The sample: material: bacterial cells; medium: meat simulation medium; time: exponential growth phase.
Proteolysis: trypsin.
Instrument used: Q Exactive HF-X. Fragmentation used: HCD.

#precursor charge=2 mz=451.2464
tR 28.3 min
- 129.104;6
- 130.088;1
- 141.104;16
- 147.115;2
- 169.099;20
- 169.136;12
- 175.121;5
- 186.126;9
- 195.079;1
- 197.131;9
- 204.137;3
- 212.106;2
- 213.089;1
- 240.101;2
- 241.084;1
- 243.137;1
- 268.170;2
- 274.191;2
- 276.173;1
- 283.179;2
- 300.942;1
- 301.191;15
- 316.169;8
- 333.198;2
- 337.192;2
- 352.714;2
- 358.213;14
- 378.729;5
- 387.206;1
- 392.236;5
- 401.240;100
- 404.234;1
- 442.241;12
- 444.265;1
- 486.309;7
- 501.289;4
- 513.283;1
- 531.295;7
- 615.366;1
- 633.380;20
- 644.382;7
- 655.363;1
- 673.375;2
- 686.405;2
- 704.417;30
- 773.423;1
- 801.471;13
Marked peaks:
mz,ion
175.12,y_1 +R
274.19,y_2 +V
531.30,y_4 +EQ
644.38,y_5 +L
773.42,y_6 +E
513.28,y_4-H2O
240.10,b_2-H2O
241.08,b_2-NH3
442.24,precursor-H2O++
Putative peptide: QELEQVR (highly likely, 90%)
Mods: none; Chemical formula: C37H64N12O14; Calculated mass: 900.4665 Da; Error: +13.0 ppm; Cleavages seen: 5 of 6; Order not shown by the fragments: E4-Q5